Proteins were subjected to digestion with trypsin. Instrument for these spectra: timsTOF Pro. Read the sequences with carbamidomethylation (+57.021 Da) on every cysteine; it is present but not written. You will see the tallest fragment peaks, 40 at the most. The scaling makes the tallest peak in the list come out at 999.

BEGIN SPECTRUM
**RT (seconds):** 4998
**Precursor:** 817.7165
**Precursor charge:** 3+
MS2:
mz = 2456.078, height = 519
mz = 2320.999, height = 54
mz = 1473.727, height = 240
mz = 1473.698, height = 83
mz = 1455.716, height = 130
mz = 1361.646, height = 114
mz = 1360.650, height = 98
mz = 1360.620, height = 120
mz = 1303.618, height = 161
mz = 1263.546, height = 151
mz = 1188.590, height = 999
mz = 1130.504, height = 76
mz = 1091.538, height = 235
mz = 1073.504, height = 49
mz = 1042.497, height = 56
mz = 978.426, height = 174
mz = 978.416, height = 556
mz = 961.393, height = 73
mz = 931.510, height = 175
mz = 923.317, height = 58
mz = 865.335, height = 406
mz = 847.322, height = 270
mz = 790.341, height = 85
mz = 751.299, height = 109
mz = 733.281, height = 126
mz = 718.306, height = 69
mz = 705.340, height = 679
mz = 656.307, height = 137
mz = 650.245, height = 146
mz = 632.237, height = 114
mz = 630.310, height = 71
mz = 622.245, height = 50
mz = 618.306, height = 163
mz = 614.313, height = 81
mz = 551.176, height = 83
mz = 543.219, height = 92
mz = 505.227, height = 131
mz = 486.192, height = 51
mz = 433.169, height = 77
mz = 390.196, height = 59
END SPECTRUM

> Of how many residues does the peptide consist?
Its length is 22 residues.

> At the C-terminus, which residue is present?
K, that is, lysine.

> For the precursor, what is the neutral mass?
Applying (m/z − 1.00728) × 3 yields 2450.128 Da.

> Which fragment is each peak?
390.20 -> y3 +NEK, 505.23 -> y4 +D, 618.31 -> y5 +I, 705.34 -> y6 +S, 931.51 -> y8 +LL, 1091.54 -> y9 +C, 1188.59 -> y10 +P, 1303.62 -> y11 +D, 1360.65 -> y12 +G, 1473.73 -> y13 +L, 551.18 -> b5, 650.25 -> b6 +V, 751.30 -> b7 +T, 865.34 -> b8 +N, 978.42 -> b9 +I, 1263.55 -> b12 +LGD, 1455.72 -> y13-H2O, 632.24 -> b6-H2O, 733.28 -> b7-H2O, 847.32 -> b8-H2O, 961.39 -> b9-NH3, 1073.50 -> b10-H2O, 1130.50 -> b11-H2O, 1361.65 -> y12 isotope

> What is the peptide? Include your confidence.
* TSCSDVTNILGDPCLLSIDNEK	very high